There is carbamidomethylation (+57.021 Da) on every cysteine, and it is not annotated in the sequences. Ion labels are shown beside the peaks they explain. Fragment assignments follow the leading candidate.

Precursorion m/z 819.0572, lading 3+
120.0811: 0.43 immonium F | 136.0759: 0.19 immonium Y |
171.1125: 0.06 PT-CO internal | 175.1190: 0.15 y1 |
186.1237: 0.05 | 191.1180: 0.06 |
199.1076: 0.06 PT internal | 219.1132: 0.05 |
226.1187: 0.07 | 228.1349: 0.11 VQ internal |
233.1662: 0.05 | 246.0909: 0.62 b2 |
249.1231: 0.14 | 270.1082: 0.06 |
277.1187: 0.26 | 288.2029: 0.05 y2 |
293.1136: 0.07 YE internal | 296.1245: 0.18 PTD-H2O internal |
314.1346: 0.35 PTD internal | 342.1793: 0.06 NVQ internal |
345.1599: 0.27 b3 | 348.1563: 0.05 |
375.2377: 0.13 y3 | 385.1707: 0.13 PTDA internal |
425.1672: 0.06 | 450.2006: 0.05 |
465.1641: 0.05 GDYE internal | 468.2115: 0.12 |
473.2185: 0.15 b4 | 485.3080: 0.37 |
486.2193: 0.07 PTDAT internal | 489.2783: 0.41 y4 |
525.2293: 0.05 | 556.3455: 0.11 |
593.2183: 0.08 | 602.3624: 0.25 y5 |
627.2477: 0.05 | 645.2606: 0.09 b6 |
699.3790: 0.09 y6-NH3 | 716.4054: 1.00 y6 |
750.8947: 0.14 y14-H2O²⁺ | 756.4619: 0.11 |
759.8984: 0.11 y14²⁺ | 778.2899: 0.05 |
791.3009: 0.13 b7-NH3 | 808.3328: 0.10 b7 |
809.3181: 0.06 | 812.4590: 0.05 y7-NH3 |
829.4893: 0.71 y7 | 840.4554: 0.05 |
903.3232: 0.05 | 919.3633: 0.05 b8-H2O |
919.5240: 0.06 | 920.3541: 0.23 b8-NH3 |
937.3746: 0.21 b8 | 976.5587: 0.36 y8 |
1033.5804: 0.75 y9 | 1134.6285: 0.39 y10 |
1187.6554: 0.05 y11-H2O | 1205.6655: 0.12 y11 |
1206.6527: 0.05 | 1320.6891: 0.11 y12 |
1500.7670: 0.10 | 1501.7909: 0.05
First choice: MNVQGDYEPTDATGFININSLR 0.99
Modified residues: none
Calculated monoisotopic mass: 2454.1485 Da
Protein: Argininosuccinate synthase (ASS1, P00966)
Species: Homo sapiens
Observed mass: 2454.150 Da

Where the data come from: Source species: Homo sapiens. MS2 fragmentation method: HCD.